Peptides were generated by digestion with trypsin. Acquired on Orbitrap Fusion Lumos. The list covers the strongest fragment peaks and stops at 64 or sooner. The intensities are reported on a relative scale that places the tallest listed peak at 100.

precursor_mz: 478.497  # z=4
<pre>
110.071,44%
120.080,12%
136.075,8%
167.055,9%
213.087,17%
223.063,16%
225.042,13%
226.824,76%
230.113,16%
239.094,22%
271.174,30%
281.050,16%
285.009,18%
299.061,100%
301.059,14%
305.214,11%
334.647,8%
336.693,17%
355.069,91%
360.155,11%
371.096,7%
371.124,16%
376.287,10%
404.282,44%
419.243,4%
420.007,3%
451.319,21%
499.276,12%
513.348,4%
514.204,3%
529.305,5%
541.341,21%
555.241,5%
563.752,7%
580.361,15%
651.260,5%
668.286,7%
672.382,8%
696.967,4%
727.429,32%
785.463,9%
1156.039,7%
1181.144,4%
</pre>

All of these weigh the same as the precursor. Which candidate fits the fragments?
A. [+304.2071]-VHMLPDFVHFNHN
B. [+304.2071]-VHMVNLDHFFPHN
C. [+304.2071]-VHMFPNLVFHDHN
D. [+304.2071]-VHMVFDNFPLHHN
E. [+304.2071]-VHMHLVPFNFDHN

A

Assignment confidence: high, 99%
Labelled peaks:
| m/z | ion |
|---|---|
| 110.071 | imm H |
| 120.080 | imm F |
| 271.174 | b2^2+ |
| 305.214 | cleaved tag |
| 334.647 | y5^2+ |
| 336.693 | b3^2+ |
| 360.155 | internal-PDF |
| 376.287 | a1 |
| 404.282 | b1 |
| 499.276 | b6^2+ |
| 513.348 | a2 |
| 514.204 | y4-NH3 |
| 541.341 | b2 |
| 555.241 | y9-NH3^2+ |
| 563.752 | y9^2+ |
| 651.260 | y5-NH3 |
| 668.286 | y5 |
| 672.382 | b3 |
| 785.463 | b4 |